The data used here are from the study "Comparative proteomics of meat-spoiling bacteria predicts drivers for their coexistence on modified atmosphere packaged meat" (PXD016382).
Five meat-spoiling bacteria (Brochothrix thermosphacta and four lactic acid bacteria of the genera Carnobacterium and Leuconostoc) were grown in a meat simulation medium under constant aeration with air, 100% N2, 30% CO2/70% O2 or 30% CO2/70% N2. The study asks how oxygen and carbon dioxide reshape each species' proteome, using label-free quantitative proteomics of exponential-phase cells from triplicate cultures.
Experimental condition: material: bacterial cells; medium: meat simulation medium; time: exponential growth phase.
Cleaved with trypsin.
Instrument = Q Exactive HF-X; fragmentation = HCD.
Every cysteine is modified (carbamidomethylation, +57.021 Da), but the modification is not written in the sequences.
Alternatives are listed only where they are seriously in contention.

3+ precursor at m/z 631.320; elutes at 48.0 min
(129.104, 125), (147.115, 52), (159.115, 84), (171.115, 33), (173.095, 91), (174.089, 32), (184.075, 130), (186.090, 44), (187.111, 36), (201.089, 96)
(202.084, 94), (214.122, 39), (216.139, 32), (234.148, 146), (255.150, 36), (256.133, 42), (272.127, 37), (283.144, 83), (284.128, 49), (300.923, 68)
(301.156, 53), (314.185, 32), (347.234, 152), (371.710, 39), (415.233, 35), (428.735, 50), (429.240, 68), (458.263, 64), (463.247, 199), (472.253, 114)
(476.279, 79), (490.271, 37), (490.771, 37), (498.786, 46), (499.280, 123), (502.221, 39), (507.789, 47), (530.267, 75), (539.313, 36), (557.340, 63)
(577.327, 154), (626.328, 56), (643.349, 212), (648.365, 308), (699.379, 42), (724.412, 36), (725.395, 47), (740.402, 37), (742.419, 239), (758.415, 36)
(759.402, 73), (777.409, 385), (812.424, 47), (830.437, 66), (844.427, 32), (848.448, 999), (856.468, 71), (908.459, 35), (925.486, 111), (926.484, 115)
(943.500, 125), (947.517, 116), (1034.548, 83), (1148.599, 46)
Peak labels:
y5: 539.31
y14(2+): 699.38
Leading candidate: EFAM[+15.9949]ATALNGMSLHGGLR (about even); alternatively EFAMATALNGM[+15.9949]SLHGGLR (less likely)
Localization is not certain.